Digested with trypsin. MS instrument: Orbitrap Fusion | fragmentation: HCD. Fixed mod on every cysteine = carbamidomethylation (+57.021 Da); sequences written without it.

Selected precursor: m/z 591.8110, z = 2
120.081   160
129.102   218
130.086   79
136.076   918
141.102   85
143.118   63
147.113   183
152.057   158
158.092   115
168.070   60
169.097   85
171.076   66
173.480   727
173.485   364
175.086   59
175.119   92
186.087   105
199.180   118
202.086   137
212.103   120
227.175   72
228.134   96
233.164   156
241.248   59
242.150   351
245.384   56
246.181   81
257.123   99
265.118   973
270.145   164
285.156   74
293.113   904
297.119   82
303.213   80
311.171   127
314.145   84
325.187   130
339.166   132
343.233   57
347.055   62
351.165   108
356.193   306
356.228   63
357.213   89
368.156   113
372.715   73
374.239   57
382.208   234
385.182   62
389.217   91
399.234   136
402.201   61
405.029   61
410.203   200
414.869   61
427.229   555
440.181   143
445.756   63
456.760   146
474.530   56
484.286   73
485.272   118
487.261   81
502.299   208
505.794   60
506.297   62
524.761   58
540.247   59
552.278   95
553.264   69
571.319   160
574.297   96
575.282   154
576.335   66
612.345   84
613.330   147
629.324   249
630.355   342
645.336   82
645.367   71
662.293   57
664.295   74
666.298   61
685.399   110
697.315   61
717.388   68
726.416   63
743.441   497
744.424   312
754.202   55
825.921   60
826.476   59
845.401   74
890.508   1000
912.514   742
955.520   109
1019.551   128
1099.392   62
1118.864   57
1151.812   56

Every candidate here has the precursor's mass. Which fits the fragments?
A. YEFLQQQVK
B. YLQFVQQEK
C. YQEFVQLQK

A

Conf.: very high
Peak annotations:
890.508,y7
265.118,a2
136.076,imm Y
293.113,b2
743.441,y6
630.355,y5
356.193,internal QQV
129.102,y1-H2O
502.299,y4
147.113,y1
120.081,imm F
613.330,y5-NH3
440.181,b3
1019.551,y8
485.272,y4-NH3
389.217,internal FLQ
357.213,y3-NH3
246.181,y2
130.086,y1-NH3
664.295,b5-NH3
484.286,y4-H2O
553.264,b4
445.756,y7^2
726.416,y6-NH3
356.228,y3-H2O
385.182,internal QQQ
374.239,y3